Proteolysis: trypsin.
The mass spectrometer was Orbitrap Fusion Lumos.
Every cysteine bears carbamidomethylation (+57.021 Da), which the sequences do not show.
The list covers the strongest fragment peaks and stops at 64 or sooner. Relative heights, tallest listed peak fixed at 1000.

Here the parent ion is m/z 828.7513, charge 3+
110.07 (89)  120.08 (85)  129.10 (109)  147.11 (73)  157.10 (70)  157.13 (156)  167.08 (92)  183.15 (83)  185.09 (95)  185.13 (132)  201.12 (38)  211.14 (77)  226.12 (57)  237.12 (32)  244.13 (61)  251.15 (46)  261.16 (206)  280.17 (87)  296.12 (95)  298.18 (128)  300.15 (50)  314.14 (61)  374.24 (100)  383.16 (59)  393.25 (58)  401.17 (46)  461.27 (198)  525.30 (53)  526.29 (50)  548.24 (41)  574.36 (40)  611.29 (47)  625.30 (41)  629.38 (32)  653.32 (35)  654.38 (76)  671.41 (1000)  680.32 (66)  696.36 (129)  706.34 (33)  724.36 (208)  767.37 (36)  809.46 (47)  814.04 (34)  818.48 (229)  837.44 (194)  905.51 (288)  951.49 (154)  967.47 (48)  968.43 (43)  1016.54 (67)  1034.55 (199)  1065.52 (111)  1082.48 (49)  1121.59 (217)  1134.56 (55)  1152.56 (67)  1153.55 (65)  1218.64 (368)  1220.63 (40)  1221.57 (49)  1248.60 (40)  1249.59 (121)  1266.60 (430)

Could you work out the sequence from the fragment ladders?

The precursor sits at m/z 828.7513 with charge 3+, so the neutral mass is 2483.232 Da.

y-ion series, C-terminus onward, starting at 19.018 (water plus a proton):
y1 147.11: +128.09 = K
y2 261.16: +114.05 = N
y3 374.24: +113.08 = L/I
y4 461.27: +87.03 = S
y5 574.36: +113.09 = L/I
y6 671.41: +97.05 = P
y7 818.48: +147.07 = F
y8 905.51: +87.03 = S
y9 1034.55: +129.04 = E
y10 1121.59: +87.04 = S
y11 1218.64: +97.05 = P
From: last y ion; to: whole peptide (MH+); difference: 1265.60 = an unresolved gap

b series, reading in from the N-terminus, initial value a proton (1.007):
b2 185.13: +184.12 = a gap that could be A + L/I
b3 300.15: +115.02 = D
b 724.36: +424.21 = an unresolved gap
b 837.44: +113.08 = L/I
b 951.49: +114.05 = N
b 1152.56: +201.07 = a gap that could be N + S
b 1266.60: +114.04 = N

From these steps alone: [184.12]D[424.21]LN[201.07]NPSESFPLSLNK. Read L as L or I.

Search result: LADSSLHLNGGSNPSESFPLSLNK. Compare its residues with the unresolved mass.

LA weighs 184.121, for the gap of 184.12.
SSLH weighs 424.207, for the gap of 424.21.
GGS weighs 201.075, for the gap of 201.07.
Total: 2483.229 Da calculated, 2483.232 Da from the precursor.

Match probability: 0.99
Assigned peaks: 671.41 -> y6, 1266.60 -> b13, 1218.64 -> y11, 905.51 -> y8, 818.48 -> y7, 1121.59 -> y10, 724.36 -> b7, 261.16 -> y2, 1034.55 -> y9, 461.27 -> y4, 837.44 -> b8, 157.13 -> a2, 951.49 -> b9, 185.13 -> b2, 696.36 -> a7, 298.18 -> internal-PLS, 1249.59 -> b13-NH3, 129.10 -> y1-H2O, 374.24 -> y3, 185.09 -> internal-PS, 296.12 -> internal-PSE-H2O, 167.08 -> internal-PS-H2O, 110.07 -> Imm-H, 280.17 -> internal-PLS-H2O, 120.08 -> Imm-F, 183.15 -> internal-PL-CO, 211.14 -> internal-PL, 654.38 -> y6-NH3, 147.11 -> y1, 157.10 -> internal-PS-CO, 1016.54 -> y9-H2O, 1152.56 -> b12, 314.14 -> internal-PSE, 244.13 -> y2-NH3, 1134.56 -> b12-H2O, 525.30 -> internal-PLSLN, 300.15 -> b3, 809.46 -> a8, 251.15 -> internal-LH, 1248.60 -> b13-H2O, 574.36 -> y5, 201.12 -> internal-SL, 706.34 -> b7-H2O